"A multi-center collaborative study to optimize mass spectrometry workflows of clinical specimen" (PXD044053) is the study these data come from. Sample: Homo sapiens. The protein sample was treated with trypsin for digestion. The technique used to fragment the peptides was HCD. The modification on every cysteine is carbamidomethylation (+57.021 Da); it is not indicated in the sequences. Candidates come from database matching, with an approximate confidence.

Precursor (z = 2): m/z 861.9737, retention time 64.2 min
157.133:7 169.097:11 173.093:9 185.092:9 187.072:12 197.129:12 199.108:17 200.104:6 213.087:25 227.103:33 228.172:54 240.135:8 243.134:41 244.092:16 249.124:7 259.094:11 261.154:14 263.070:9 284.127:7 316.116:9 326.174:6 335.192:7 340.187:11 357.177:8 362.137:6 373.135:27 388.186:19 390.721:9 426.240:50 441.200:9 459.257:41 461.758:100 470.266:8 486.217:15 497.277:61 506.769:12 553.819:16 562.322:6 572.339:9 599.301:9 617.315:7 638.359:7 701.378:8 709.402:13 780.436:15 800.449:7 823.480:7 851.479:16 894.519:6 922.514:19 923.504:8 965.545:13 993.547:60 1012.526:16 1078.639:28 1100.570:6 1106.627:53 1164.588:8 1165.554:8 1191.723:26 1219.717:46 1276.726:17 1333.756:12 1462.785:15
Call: ALREPAAAAAALLGGEEI (99%)
Monoisotopic mass: 1721.9312 Da; Precursor error: +1.0 ppm; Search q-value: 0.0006; Protein match: Dickkopf-related protein 3 (DKK3, Q9UBP4); Protein positions: 333-350; Species: Homo sapiens
Fragment ions: {"157.133": "a2", "169.097": "internal PA", "187.072": "internal GE", "199.108": "internal EP-CO", "227.103": "internal EP", "240.135": "internal PAA", "243.134": "y2-H2O", "244.092": "internal GGE", "259.094": "internal EE", "316.116": "internal GEE", "357.177": "internal LGGE", "373.135": "internal GGEE", "426.240": "b9^2+", "461.758": "b10^2+", "470.266": "b4", "486.217": "y5-H2O", "497.277": "b11^2+", "553.819": "b12^2+", "599.301": "y6-H2O", "617.315": "y6", "638.359": "b6", "709.402": "b7", "780.436": "b8", "823.480": "a9", "851.479": "b9", "894.519": "a10", "922.514": "b10", "965.545": "a11", "993.547": "b11", "1078.639": "a12", "1106.627": "b12", "1191.723": "a13", "1219.717": "b13", "1276.726": "b14", "1333.756": "b15", "1462.785": "b16"}